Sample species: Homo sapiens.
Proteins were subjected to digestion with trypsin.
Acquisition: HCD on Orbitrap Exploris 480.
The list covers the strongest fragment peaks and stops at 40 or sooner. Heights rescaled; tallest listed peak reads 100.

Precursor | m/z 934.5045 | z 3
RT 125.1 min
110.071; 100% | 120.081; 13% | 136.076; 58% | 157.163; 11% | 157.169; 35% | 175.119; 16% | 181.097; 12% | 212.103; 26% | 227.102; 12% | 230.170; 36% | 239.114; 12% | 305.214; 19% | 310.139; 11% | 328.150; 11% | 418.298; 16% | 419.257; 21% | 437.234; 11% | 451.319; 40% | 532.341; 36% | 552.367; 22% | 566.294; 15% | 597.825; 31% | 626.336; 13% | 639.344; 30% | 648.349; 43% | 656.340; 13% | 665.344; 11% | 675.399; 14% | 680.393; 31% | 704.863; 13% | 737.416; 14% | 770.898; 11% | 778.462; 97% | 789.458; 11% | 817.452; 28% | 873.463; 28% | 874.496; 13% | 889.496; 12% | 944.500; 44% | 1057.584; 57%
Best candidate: [TMTpro]-NLPEDAIHTMIENLQPETK[TMTpro]
ID confidence: secure
Matched intensity: 61% | Residues whose order the peaks leave open: P3-D5, M10-Q15, P16-E17
Assignments:
110.071; 100% "Imm-H" | 120.081; 13% "none" | 136.076; 58% "none" | 157.163; 11% "none" | 157.169; 35% "none" | 175.119; 16% "none" | 181.097; 12% "none" | 212.103; 26% "none" | 227.102; 12% "int(PE)" | 230.170; 36% "none" | 239.114; 12% "int(HT)" | 305.214; 19% "tag ion" | 310.139; 11% "int(PET-18)" | 328.150; 11% "int(PET)" | 418.298; 16% "none" | 419.257; 21% "b1" | 437.234; 11% "none" | 451.319; 40% "y1" | 532.341; 36% "b2" | 552.367; 22% "y2" | 566.294; 15% "none" | 597.825; 31% "b8^2" | 626.336; 13% "none" | 639.344; 30% "b9-18^2" | 648.349; 43% "b9^2" | 656.340; 13% "none" | 665.344; 11% "none" | 675.399; 14% "none" | 680.393; 31% "none" | 704.863; 13% "b10-18^2" | 737.416; 14% "none" | 770.898; 11% "none" | 778.462; 97% "y4" | 789.458; 11% "none" | 817.452; 28% "none" | 873.463; 28% "b5" | 874.496; 13% "none" | 889.496; 12% "y5-17" | 944.500; 44% "b6" | 1057.584; 57% "b7"